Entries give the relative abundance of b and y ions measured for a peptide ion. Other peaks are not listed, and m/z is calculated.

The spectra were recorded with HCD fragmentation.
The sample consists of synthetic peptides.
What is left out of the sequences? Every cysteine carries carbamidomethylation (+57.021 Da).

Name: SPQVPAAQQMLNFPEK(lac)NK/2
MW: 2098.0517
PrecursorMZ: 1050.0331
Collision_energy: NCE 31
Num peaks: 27
147.113 24 y1
185.092 25 b2
261.156 18 y2
313.151 100 b3
412.219 95 b4
461.272 21 y3
509.272 2 b5
580.309 1 b6
590.314 5 y4
651.346 8 b7
687.367 46 y5
724.864 6 y11²⁺
779.405 11 b8
834.436 15 y6
844.427 20 y14²⁺
907.463 6 b9
948.479 23 y7
1006.517 1 y17²⁺
1151.588 5 b11
1192.603 3 y9
1265.631 1 b12
1320.662 4 y10
1412.699 2 b13
1519.757 4 y12
1590.794 1 y13
1687.847 17 y14
1914.974 1 y16

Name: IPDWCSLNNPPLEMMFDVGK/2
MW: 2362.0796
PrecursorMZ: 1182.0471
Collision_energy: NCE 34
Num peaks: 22
147.113 13 y1
204.134 39 y2
211.144 11 b2
303.203 19 y3
326.171 17 b3
418.230 18 y4
512.250 8 b4
565.298 24 y5
672.281 7 b5
696.339 17 y6
759.313 16 b6
827.379 14 y7
872.397 6 b7
956.422 9 y8
986.440 10 b8
1100.483 28 b9
1166.558 23 y10
1197.536 5 b10
1263.611 100 y11
1377.654 5 y12
1491.697 6 y13
1691.813 4 y15

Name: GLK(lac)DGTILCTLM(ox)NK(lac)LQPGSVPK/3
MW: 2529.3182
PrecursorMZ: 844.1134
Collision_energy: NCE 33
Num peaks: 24
147.113 11 y1
171.113 9 b2
244.166 91 y2
292.674 2 y6²⁺
343.234 11 y3
371.229 26 b3
379.208 3 b7²⁺
430.266 2 y4
435.750 3 b8²⁺
486.256 6 b4
487.287 6 y5
543.277 2 b5
584.340 100 y6
644.325 7 b6
712.399 15 y7
757.409 13 b7
825.483 32 y8
870.493 6 b8
1025.599 6 y9
1131.571 2 b10
1139.642 15 y10
1144.087 2 b20²⁺
1286.677 11 y11
1500.809 2 y13

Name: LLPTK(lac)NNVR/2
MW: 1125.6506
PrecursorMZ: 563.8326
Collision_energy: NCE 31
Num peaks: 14
175.119 11 y1
227.175 11 b2
274.187 1 y2
351.698 1 y5²⁺
370.221 1 b6²⁺
388.230 2 y3
402.222 6 y6²⁺
450.749 100 y7²⁺
502.273 9 y4
507.291 2 y8²⁺
702.389 12 y5
803.437 10 y6
900.490 46 y7
1013.574 1 y8

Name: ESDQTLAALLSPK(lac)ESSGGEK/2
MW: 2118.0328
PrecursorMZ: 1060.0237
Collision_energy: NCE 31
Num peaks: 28
147.113 7 y1
217.082 1 b2
332.109 2 b3
390.198 6 y4
460.167 10 b4
477.230 10 y5
539.257 1 y10²⁺
561.215 15 b5
564.262 14 y6
652.341 3 y12²⁺
674.299 9 b6
693.305 26 y7
745.336 16 b7
816.373 21 b8
830.444 2 y16²⁺
893.421 6 y8
922.450 3 b18²⁺
929.457 14 b9
990.474 73 y9
995.502 2 y19²⁺
1077.506 100 y10
1190.590 65 y11
1226.626 2 b12
1303.674 36 y12
1374.711 45 y13
1445.748 30 y14
1558.832 6 y15
1659.880 10 y16

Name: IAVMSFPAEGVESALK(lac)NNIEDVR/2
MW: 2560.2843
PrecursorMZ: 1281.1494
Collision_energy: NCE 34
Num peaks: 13
175.119 47 y1
185.128 43 b2
274.187 100 y2
284.197 35 b3
518.257 24 y4
859.427 29 y7
1059.543 29 y8
1144.559 19 b21²⁺
1172.627 28 y9
1330.696 24 y11
1459.739 32 y12
1615.829 42 y14
1912.961 62 y17

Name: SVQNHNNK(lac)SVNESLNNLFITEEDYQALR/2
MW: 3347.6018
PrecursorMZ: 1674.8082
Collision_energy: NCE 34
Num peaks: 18
175.119 40 y1
288.203 10 y2
359.240 14 y3
429.209 21 b4
487.299 14 y4
566.268 28 b5
650.362 93 y5
680.311 32 b6
765.389 14 y6
794.354 32 b7
994.470 33 b8
1023.474 14 y8
1081.502 19 b9
1124.522 100 y9
1163.575 13 b20²⁺
1180.571 15 b10
1237.606 45 y10
1384.674 26 y11

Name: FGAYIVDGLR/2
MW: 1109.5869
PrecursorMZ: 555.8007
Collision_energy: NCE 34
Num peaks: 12
175.119 50 y1
205.097 100 b2
276.134 75 b3
288.203 4 y2
345.224 87 y3
439.198 10 b4
460.251 28 y4
559.320 100 y5
672.404 87 y6
835.467 71 y7
906.504 33 y8
963.526 57 y9

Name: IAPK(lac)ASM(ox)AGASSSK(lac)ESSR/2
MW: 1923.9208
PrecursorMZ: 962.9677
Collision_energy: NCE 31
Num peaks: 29
175.119 36 y1
185.128 5 b2
262.151 2 y2
282.181 3 b3
349.183 14 y3
458.234 9 b9²⁺
478.226 10 y4
482.297 6 b4
553.334 5 b5
678.342 7 y5
686.804 1 y13²⁺
765.374 6 y6
787.402 3 b7
822.381 2 y15²⁺
852.406 8 y7
858.439 1 b8
870.907 100 y16²⁺
906.426 10 y17²⁺
915.460 2 b9
939.438 16 y8
986.498 1 b10
1010.475 8 y9
1067.496 30 y10
1138.533 18 y11
1247.594 1 b13
1285.569 5 y12
1372.601 18 y13
1443.638 20 y14
1643.754 1 y15

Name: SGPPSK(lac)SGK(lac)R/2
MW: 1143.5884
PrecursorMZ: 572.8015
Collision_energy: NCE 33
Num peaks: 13
145.061 2 b2
175.119 8 y1
242.114 4 b3
339.166 2 b4
432.257 3 y3
452.248 17 y7²⁺
500.775 100 y8²⁺
519.289 8 y4
529.285 2 y9²⁺
719.405 6 y5
806.437 11 y6
903.489 56 y7
1000.542 4 y8